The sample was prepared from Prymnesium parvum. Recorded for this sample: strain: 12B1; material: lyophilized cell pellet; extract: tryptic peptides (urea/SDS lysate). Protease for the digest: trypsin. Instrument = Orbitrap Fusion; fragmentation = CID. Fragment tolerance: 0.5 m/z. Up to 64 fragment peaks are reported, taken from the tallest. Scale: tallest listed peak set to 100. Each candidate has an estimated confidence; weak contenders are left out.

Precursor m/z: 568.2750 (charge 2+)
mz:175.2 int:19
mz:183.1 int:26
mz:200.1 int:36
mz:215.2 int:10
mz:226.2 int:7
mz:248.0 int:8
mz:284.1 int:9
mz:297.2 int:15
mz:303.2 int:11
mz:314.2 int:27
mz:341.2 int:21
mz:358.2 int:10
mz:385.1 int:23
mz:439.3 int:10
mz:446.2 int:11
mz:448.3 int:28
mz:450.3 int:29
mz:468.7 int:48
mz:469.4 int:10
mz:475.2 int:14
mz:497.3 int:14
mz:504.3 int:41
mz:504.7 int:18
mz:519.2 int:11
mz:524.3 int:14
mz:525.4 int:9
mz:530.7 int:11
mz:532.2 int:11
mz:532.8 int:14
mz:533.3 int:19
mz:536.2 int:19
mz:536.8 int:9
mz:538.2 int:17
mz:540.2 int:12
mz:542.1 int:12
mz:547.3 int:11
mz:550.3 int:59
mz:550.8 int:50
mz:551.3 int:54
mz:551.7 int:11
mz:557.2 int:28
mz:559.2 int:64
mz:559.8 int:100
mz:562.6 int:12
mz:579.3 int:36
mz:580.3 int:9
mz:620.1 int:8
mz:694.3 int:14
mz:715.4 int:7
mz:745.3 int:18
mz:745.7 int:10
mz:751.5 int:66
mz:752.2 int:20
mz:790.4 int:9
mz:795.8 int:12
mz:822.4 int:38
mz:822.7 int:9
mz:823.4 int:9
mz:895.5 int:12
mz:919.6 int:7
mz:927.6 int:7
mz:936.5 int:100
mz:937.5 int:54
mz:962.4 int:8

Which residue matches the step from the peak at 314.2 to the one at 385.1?
The gap amounts to 70.9; the matching residue is alanine (A) at residue mass 71.0.

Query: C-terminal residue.
R = arginine.

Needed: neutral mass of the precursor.
1134.535 Da. Working: subtract the proton mass 1.00728 from the m/z, then multiply by 2.

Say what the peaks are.
175.2 y1 +R | 303.2 y2 +K | 450.3 y3 +F | 579.3 y4 +E | 694.3 y5 +D | 751.5 y6 +G | 822.4 y7 +A | 936.5 y8 +N | 468.7 y8++ | 532.8 y9++ +Q | 200.1 b2 +AQ | 314.2 b3 +N | 385.1 b4 +A | 557.2 b6 +GD | 919.6 y8-NH3 | 183.1 b2-NH3 | 297.2 b3-NH3 | 540.2 b6-NH3 | 559.2 p-H2O++ | 580.3 y4 isotope | 937.5 y8 isotope

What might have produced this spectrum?
AQNAGDEFKR (prob. 0.99)

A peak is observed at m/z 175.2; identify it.
m/z 175.2 is y1: the last residue (R), charge 1+.

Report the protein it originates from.
t-SNARE coiled-coil homology domain-containing protein (AB1Y20_005592, A0AB34J6P4), residues 24 to 33.